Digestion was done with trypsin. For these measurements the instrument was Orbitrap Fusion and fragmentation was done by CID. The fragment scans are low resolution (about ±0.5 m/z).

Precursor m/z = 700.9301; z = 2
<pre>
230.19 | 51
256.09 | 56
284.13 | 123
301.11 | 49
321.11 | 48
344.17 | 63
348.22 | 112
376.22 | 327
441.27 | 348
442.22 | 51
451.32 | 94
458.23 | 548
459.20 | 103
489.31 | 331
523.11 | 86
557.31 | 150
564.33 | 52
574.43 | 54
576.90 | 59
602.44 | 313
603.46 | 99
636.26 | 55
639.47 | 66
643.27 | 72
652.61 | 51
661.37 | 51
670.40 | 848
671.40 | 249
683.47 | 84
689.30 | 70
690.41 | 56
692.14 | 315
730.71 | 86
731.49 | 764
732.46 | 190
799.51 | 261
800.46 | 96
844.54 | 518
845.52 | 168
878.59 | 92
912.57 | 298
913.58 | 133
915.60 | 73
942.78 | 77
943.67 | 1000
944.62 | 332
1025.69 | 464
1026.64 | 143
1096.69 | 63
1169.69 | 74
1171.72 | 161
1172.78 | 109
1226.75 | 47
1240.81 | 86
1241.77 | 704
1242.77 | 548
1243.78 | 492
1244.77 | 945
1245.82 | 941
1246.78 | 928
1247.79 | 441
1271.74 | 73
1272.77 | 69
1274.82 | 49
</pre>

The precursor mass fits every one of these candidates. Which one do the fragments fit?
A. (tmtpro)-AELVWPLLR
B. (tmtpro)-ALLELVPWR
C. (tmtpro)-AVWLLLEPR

Answer: B
b and y ion matches: 3 for A, 13 for B and 4 for C.

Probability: 0.99
Fragment ions: y_3 at 458.23; y_4 at 557.31; y_5 at 670.40; y_6 at 799.51; y_7 at 912.57; y_8 at 1025.69; b_1 at 376.22; b_2 at 489.31; b_3 at 602.44; b_4 at 731.49; b_5 at 844.54; b_6 at 943.67; b_8 at 1226.75; y_2-NH3 at 344.17; y_3-NH3 at 441.27; a_1 at 348.22; a_3 at 574.43; a_6 at 915.60; precursor-H2O 2+ at 692.14; y_3-NH3 M+1 at 442.22; y_3 M+1 at 459.20; b_3 M+1 at 603.46; y_5 M+1 at 671.40; b_4 M+1 at 732.46; y_6 M+1 at 800.46; b_5 M+1 at 845.52; y_7 M+1 at 913.58; b_6 M+1 at 944.62; y_8 M+1 at 1026.64